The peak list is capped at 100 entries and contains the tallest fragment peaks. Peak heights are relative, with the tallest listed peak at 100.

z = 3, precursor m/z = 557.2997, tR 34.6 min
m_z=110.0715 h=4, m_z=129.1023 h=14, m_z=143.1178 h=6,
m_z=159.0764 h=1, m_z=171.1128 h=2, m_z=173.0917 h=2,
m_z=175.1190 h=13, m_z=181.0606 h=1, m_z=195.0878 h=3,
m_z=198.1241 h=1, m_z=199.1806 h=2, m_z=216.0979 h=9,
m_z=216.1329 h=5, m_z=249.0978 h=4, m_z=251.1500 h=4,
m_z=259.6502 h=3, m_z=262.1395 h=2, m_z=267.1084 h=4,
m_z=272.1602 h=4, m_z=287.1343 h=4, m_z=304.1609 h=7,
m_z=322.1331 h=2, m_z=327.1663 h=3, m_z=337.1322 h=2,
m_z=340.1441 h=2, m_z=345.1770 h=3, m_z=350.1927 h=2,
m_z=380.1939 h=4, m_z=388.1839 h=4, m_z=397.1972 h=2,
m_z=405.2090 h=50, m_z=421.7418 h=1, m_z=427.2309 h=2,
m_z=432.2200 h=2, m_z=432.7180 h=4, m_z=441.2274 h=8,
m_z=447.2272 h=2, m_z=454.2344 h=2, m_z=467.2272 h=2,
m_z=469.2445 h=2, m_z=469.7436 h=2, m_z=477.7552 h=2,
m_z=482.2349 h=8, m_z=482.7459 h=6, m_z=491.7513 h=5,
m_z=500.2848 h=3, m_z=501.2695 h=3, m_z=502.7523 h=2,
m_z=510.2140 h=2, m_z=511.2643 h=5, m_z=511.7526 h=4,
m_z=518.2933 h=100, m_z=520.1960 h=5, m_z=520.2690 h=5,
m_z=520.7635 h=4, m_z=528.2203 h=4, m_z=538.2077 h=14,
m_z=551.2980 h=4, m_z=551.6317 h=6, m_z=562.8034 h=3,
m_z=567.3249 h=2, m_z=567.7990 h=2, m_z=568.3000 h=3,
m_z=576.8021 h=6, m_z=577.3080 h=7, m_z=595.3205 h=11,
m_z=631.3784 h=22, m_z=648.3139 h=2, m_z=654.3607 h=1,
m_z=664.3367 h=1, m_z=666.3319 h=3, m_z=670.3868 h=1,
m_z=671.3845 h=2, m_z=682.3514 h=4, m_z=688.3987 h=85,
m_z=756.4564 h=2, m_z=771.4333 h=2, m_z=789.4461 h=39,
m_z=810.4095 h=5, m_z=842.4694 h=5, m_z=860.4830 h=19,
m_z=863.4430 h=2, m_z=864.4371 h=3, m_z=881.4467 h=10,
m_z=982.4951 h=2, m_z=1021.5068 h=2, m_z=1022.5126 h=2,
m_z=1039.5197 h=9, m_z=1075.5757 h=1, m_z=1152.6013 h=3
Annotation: 175.12 is y1 +R | 304.16 is y2 +E | 405.21 is y3 +T | 518.29 is y4 +L | 259.65 is y4++ | 631.38 is y5 +I | 688.40 is y6 +G | 789.45 is y7 +T | 860.48 is y8 +A | 1075.58 is y10 +SQ | 216.13 is b2 +SK | 345.18 is b3 +E | 173.09 is b3++ | 482.23 is b4 +H | 595.32 is b5 +L | 682.35 is b6 +S | 810.41 is b7 +Q | 881.45 is b8 +A | 441.23 is b8++ | 982.50 is b9 +T | 491.75 is b9++ | 1039.52 is b10 +G | 1152.60 is b11 +I | 576.80 is b11++ | 287.13 is y2-NH3 | 388.18 is y3-NH3 | 500.28 is y4-H2O | 501.27 is y4-NH3 | 670.39 is y6-H2O | 771.43 is y7-H2O | 842.47 is y8-H2O | 421.74 is y8-H2O++ | 654.36 is y12-H2O++ | 198.12 is b2-H2O | 327.17 is b3-H2O | 577.31 is b5-H2O | 664.34 is b6-H2O | 397.20 is b7-NH3++ | 863.44 is b8-H2O | 432.22 is b8-H2O++ | 432.72 is b8-NH3++ | 482.75 is b9-H2O++ | 1021.51 is b10-H2O | 511.75 is b10-NH3++ | 567.80 is b11-H2O++ | 567.32 is a5 | 551.30 is precursor-H2O+++ | 143.12 is int(GI-CO) | 159.08 is int(TG) | 171.11 is int(GI) | 216.10 is int(SQ) | 249.10 is int(EH-H2O) | 251.15 is int(HL) | 267.11 is int(EH) | 272.16 is int(TGI) | 380.19 is int(EHL) | 467.23 is int(EHLS) | 110.07 is immonium H | 551.63 is precursor-H2O+++ M+1 | 568.30 is b11-H2O++ M+1 | 1022.51 is b10-H2O M+1
Rank 1: SKEHLSQATGILTER
Conf.: 0.98
Lower-ranked matches: nothing close
Modified residues: none; Chemical formula: C70H120N22O25; Intensity explained: 85%; Protein match: Lysozyme g-like protein 2 (LYG2, Q86SG7); Location: 141-155

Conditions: The sample derives from Homo sapiens. Fragmentation: HCD.